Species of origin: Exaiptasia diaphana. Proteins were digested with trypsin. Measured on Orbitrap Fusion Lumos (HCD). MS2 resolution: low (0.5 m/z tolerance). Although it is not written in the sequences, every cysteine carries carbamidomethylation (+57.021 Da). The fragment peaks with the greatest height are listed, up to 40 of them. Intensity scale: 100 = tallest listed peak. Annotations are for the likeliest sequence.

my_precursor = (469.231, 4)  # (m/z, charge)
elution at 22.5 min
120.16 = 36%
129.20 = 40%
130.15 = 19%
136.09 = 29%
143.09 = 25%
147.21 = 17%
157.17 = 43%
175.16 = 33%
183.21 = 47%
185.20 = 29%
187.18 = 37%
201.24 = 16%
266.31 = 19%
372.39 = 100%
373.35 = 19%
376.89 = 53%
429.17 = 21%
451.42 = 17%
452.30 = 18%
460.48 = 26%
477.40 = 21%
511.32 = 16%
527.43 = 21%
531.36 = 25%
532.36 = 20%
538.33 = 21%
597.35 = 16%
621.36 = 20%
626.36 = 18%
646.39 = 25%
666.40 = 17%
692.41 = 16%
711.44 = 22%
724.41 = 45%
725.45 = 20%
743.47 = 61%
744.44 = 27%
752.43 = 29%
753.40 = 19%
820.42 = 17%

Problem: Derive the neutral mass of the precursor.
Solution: The calculation (m/z − 1.00728) × 4 returns 1872.895 Da.

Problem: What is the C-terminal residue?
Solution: Arginine, R.

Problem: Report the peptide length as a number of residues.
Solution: 18 residues.

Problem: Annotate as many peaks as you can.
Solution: 175.16 y1, 531.36 y6, 266.31 y6(2+), 646.39 y7, 743.47 y8, 429.17 y9(2+), 477.40 y10(2+), 820.42 b7, 157.17 y1-18, 372.39 y8(2+) or b3, 120.16 immonium F, 744.44 y8 iso1

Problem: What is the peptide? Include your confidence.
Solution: KNEFGDETPIPDGGKGGR [99%]